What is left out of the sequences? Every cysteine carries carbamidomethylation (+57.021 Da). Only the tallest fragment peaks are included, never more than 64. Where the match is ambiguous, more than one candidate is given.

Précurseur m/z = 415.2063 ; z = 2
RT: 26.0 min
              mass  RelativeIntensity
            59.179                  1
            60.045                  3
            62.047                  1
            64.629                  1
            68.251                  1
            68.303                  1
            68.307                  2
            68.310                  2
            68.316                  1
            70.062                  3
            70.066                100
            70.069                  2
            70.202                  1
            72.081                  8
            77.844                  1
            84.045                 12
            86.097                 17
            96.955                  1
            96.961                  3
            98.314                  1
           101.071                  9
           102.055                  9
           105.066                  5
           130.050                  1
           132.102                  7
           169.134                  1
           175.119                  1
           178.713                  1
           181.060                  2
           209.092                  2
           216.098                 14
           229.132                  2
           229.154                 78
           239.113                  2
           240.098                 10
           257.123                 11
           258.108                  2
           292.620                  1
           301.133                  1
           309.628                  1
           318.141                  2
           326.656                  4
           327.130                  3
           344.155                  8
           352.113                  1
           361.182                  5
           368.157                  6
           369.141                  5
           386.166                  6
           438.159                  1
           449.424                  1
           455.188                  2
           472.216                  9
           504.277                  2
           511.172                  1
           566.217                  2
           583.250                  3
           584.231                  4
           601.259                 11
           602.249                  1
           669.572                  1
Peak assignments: y1 132.102; y2 229.154; b2 216.098; b3 344.155; b4 472.216; b5 601.259; b3-NH3 327.130; b4-NH3 455.188; b5-H2O 583.250; b5-NH3 584.231; a1 60.045; int(QQ-CO) 229.132; int(QE-H2O) 240.098; int(QQ) 257.123; int(QE) 258.108; int(QQE-H2O) 368.157; int(QQE) 386.166; imm. P 70.066; imm. E-H2O 84.045; imm. L/I 86.097; imm. Q 101.071; imm. E 102.055
ID: SQQQEPL
How sure: very likely, 95%
Modifications: none
Calculated mass: 828.3977 Da
Explained intensity: 81%
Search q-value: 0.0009
Peptide ends: one end was not made by the enzyme
Stretches of unproven order: S1-Q2

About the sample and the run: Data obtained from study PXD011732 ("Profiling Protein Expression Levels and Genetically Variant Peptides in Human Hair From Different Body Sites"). Organism of origin: Homo sapiens. enzyme=trypsin. Instrument: Q Exactive; fragmentation: HCD.